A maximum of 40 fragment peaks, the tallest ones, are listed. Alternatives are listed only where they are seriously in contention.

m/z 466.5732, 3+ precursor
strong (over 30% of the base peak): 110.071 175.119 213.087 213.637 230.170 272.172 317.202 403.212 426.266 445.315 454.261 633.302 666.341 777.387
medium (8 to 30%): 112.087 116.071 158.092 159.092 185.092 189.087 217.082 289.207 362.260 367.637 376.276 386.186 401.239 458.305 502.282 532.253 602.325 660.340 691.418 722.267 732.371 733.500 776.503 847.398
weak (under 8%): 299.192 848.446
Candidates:
1. [TMT6plex]-SHPDVTEPMR (confidence 99%)
Mods: a TMT 6/10/11-plex tag on the N-terminus
Formula: C56[13C]4H97N16[15N]O19S
Precursor error: +0.4 ppm
Intensity explained: 64%
Bond coverage: 8 of 9
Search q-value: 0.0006
Source protein: Ral GTPase-activating protein subunit alpha-2 (RALGAPA2, Q2PPJ7)
Residues: 701-710
Measured neutral mass: 1396.698 Da
Labelled peaks:
m/z 110.071: imm(H)
m/z 112.087: imm(R-NH3)
m/z 158.092: y(1)-NH3
m/z 175.119: y(1)
m/z 185.092: int. PD-CO
m/z 213.087: int. PD
m/z 230.170: whole tag
m/z 289.207: a(1)
m/z 317.202: b(1)
m/z 386.186: y(3)-NH3
m/z 403.212: y(3)
m/z 426.266: a(2)
m/z 454.261: b(2)
m/z 532.253: y(4)
m/z 633.302: y(5)
m/z 666.341: b(4)
m/z 732.371: y(6)
m/z 847.398: y(7)
m/z 848.446: b(6)-H2O

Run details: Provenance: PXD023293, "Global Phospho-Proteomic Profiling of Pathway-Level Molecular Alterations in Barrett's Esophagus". The sample is from Homo sapiens. Recorded for this sample: material: esophageal biopsy; multiplexed: Barrett's esophagus, paired adjacent normal and non-Barrett's control biopsies. Protein cleavage by trypsin. Note that the instrument was Q Exactive HF-X. The peak lists were processed by MaxQuant, which moves fragments of known charge to their 1+ m/z.